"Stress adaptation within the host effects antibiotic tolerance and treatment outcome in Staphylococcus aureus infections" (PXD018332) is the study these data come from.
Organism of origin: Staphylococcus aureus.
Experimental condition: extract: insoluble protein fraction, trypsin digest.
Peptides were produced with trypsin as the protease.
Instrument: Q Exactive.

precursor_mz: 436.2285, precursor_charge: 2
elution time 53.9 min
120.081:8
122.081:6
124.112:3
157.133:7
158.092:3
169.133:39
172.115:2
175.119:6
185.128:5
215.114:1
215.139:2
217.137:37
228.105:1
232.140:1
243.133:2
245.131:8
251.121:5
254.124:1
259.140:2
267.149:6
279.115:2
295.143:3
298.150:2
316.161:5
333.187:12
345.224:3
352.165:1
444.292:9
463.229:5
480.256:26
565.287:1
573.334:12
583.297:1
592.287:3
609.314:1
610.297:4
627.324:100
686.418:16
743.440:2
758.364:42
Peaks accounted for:
imm F: 120.081
y1-NH3: 158.092
y1: 175.119
a2: 217.137
b2: 245.131
internal MF-CO: 251.121
y2-NH3: 259.140
internal FF-CO: 267.149
internal MF: 279.115
internal FF: 295.143
y3-NH3: 316.161
y3: 333.187
internal FFG: 352.165
y4-NH3: 463.229
y4: 480.256
y5-H2O: 609.314
y5-NH3: 610.297
y5: 627.324
y6: 758.364
Proposed peptides:
* IMFFGTR, probability 0.99
Calculated monoisotopic mass: 870.4422 Da; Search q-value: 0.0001; Observed mass: 870.442 Da; Order not fixed by the main ion series: G5-T6